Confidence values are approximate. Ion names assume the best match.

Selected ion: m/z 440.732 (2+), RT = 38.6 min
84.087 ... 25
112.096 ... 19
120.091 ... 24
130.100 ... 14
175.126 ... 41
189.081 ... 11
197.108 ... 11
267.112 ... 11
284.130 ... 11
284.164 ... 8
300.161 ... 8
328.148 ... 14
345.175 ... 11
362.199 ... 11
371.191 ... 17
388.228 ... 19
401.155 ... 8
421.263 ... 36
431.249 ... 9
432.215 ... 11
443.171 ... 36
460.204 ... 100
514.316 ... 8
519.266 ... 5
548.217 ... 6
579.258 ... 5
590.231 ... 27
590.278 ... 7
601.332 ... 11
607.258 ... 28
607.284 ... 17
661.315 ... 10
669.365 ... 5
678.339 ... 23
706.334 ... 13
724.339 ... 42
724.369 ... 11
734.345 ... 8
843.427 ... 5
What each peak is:
197.108 b2-NH3
328.148 b3-NH3
345.175 b3
421.263 y3
432.215 prec-NH3^2+
443.171 b4-NH3
460.204 b4
519.266 y4-NH3
590.231 b5-NH3
607.258 b5
678.339 a6
706.334 b6
724.339 y6
Leading candidate: RGMDFVR
P(correct): 95%
Monoisotopic mass: 879.4385 Da
Explained intensity: 52%
Backbone bonds with an ion: 5 of 6

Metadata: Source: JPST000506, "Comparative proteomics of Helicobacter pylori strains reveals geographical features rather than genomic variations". Conditions of this sample: organism: Helicobacter pylori. Digested with trypsin.